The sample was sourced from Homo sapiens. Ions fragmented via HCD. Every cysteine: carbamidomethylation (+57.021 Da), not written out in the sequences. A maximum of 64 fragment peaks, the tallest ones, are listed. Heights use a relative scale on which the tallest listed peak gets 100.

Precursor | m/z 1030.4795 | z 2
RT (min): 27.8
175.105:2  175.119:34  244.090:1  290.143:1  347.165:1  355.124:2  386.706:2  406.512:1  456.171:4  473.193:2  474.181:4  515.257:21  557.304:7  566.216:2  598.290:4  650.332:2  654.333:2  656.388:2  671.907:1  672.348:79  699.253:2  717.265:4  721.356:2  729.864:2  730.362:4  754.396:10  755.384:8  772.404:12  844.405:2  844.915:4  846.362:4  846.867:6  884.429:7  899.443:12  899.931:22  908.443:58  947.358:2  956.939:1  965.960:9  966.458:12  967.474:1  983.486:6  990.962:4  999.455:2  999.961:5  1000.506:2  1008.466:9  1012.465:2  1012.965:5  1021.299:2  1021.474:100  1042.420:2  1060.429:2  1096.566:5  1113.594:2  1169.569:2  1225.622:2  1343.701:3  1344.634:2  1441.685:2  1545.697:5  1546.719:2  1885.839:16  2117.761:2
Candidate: EDQTQDTELVETRPAGDR - 0.99
Formula: C82H134N26O36; Monoisotopic mass: 2058.9454 Da; Bonds covered: 13 of 17; Organism: Homo sapiens; Precursor neutral mass: 2058.944 Da
Fragment ions:
175.119 → y1
290.143 → y2
347.165 → y3
515.257 → y5
772.404 → y7
1000.506 → y9
1113.594 → y10
557.304 → y10++
1343.701 → y12
672.348 → y12++
729.864 → y13++
844.405 → y15++
908.443 → y16++
965.960 → y17++
474.181 → b4
717.265 → b6
947.358 → b8
1060.429 → b9
1545.697 → b13
1885.839 → b17
654.333 → y6-NH3
754.396 → y7-H2O
755.384 → y7-NH3
884.429 → y8-NH3
983.486 → y9-NH3
1096.566 → y10-NH3
1225.622 → y11-NH3
1441.685 → y13-NH3
721.356 → y13-NH3++
899.443 → y16-H2O++
899.931 → y16-NH3++
956.939 → y17-H2O++
355.124 → b3-H2O
456.171 → b4-H2O
699.253 → b6-H2O
1042.420 → b9-H2O
1021.474 → prec-H2O++
244.090 → int DQ
966.458 → y17++ 13C